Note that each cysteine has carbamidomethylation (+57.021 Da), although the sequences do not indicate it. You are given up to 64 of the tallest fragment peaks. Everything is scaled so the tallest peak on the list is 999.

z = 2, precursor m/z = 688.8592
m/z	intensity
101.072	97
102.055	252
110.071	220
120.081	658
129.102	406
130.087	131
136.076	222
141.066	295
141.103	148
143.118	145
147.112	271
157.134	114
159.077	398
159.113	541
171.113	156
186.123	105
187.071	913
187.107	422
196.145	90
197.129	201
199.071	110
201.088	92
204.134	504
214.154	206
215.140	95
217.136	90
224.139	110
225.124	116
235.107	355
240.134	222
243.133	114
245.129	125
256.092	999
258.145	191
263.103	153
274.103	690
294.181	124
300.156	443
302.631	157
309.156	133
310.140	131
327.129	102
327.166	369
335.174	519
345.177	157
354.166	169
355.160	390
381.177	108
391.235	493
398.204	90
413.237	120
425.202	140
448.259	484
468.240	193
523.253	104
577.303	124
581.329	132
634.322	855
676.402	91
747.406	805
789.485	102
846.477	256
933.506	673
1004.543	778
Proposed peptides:
  GESVASVIGELMGK (99%)
PTMs: none
Monoisotopic mass: 1375.7017 Da
Bond coverage: 12 of 13
From protein: Pyruvate dehydrogenase E1 component subunit alpha (A0A068Y8I5)
Taxon: Echinococcus multilocularis
Neutral mass: 1375.704 Da
Residues whose order the peaks leave open: G1-E2
Assigned peaks: 102.055 immonium E, 129.102 y1-H2O, 130.087 y1-NH3, 143.118 internal VA-CO, 147.112 y1, 159.077 a2, 171.113 internal VA, 186.123 y2-H2O, 187.071 b2, 187.107 y2-NH3, 204.134 y2, 215.140 internal EL-CO, 217.136 internal LM-CO, 225.124 internal EL-H2O, 240.134 internal SVA-H2O, 243.133 internal EL, 245.129 internal LM, 256.092 b3-H2O, 258.145 internal SVA, 274.103 b3, 300.156 internal IGE, 335.174 y3, 345.177 internal SVAS, 355.160 b4-H2O, 413.237 internal IGEL, 448.259 y4, 577.303 y5, 634.322 y6, 747.406 y7, 846.477 y8, 933.506 y9, 1004.543 y10

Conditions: The analysed material came from Echinococcus multilocularis. Sample details: material: metacestode vesicle tissue; method: nanoLC C18, Q Exactive, data-dependent label-free. Peptides were generated by digestion with trypsin. Precursor fragmentation: HCD.